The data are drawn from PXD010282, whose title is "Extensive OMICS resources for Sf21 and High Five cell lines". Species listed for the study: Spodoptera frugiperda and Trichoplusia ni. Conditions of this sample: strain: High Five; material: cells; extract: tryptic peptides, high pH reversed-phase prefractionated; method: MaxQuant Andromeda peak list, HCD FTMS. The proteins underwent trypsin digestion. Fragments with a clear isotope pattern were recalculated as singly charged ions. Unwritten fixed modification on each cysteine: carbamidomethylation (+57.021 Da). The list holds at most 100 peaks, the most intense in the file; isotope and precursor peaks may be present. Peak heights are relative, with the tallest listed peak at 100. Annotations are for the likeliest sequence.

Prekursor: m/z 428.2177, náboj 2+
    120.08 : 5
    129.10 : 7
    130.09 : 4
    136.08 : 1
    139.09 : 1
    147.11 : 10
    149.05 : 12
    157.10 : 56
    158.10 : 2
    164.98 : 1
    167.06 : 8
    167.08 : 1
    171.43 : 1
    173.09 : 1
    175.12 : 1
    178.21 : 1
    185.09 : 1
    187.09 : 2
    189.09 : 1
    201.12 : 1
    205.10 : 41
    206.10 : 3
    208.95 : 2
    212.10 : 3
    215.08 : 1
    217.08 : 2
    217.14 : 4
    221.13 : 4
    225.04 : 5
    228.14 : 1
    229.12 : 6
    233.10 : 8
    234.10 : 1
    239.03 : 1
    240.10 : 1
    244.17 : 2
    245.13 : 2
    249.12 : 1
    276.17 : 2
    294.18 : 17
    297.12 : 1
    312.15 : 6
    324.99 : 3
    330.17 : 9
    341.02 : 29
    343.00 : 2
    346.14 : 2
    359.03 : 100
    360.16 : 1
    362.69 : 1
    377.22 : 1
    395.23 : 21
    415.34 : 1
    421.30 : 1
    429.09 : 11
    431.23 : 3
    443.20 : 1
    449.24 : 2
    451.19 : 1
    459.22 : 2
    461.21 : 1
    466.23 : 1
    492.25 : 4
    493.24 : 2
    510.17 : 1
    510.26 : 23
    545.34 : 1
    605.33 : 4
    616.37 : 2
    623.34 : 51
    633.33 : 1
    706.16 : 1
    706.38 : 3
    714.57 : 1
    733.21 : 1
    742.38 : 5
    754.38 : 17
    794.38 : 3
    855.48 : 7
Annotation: 147.11 = y1, 294.18 = y2, 395.23 = y3, 510.26 = y4, 623.34 = y5, 754.38 = y6, 233.10 = b2, 461.21 = b4, 129.10 = y1-H2O, 130.09 = y1-NH3, 276.17 = y2-H2O, 377.22 = y3-H2O, 492.25 = y4-H2O, 605.33 = y5-H2O, 215.08 = b2-H2O, 443.20 = b4-H2O, 205.10 = a2, 189.09 = int(DT-CO), 201.12 = int(ID-CO), 217.08 = int(DT), 217.14 = int(MI-CO), 221.13 = int(TF-CO), 229.12 = int(ID), 245.13 = int(MI), 249.12 = int(TF), 312.15 = int(IDT-H2O), 330.17 = int(IDT), 360.16 = int(MID), 120.08 = imm F, 206.10 = a2 M+1, 234.10 = b2 M+1
Call: TMIDTFK (very high)
Mods: none | Molecular formula: C38H62N8O12S | Calculated mass: 854.4208 Da | Precursor error: +0.1 ppm | Intensity explained: 48% | Cleavages seen: 6 of 6 | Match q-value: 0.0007 | Precursor neutral mass: 854.421 Da